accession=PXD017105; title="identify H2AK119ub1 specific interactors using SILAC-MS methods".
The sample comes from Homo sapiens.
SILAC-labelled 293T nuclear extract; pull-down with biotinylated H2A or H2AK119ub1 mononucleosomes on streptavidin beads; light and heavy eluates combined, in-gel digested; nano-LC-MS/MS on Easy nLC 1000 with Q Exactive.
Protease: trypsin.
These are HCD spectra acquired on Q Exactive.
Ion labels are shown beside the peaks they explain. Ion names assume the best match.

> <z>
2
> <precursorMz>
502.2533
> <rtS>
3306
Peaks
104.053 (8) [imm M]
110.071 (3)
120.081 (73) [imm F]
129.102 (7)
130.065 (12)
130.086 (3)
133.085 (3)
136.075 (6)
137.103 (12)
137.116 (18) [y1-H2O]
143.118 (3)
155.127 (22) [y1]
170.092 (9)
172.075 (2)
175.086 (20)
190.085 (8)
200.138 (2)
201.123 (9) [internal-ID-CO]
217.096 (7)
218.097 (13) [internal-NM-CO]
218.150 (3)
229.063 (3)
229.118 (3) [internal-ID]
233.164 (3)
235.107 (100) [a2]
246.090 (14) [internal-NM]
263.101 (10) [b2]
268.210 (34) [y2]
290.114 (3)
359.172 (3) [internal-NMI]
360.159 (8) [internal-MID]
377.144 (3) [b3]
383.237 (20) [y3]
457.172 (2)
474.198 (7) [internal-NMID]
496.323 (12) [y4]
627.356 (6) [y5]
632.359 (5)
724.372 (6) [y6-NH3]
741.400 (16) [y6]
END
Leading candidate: DFNMIDLK[Label:13C(6)15N(2)]
Confidence: very high, 99%
Not ruled out: none close
Modifications: a heavy SILAC label on K8 | Elemental formula: C38[13C]6H70N8[15N]2O14S | Calculated monoisotopic mass: 1002.4936 Da | Precursor mass error: -1.5 ppm | Intensity explained: 77% | Backbone bonds with an ion: 6 of 7 | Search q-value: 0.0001 | Protein match: DNA-directed RNA polymerase I subunit RPA1 (POLR1A, O95602) | Residues: 857-864 | Taxon: Homo sapiens | Observed mass: 1002.492 Da | Order not fixed by the main ion series: D1-F2